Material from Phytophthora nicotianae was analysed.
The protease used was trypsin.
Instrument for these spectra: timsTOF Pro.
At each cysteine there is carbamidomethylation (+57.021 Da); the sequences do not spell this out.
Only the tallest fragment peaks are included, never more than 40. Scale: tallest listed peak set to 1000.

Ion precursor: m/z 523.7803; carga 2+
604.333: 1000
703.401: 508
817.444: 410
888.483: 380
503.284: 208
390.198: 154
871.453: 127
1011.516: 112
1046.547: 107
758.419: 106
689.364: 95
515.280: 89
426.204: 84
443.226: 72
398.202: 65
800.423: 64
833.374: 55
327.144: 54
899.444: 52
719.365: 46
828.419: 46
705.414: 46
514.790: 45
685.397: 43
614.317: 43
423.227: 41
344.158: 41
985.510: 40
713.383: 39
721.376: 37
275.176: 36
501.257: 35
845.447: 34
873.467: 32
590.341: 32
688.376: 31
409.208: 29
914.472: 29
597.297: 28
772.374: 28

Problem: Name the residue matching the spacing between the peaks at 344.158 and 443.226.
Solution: The distance between the peaks is 99.068, which fits the residue mass of valine (V), 99.068.

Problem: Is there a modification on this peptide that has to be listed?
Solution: No modification to report.

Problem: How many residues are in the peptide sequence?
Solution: It contains 11 residues.

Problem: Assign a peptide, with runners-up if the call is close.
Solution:
- GTANVTLDAGK 0.99

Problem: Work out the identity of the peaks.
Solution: 275.176 [y3] | 344.158 [b4] | 390.198 [y4] | 426.204 [b5-NH3] | 443.226 [b5] | 503.284 [y5] | 604.333 [y6] | 685.397 [y7-H2O] | 703.401 [y7] | 800.423 [y8-NH3] | 817.444 [y8] | 871.453 [y9-NH3] | 888.483 [y9] | 1046.547 [prec]

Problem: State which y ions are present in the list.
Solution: y3, y4, y5, y6, y7, y8 and y9.

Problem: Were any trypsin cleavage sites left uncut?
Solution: No.

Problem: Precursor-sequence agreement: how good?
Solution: Expected m/z 523.7775; deviation +5.4 ppm.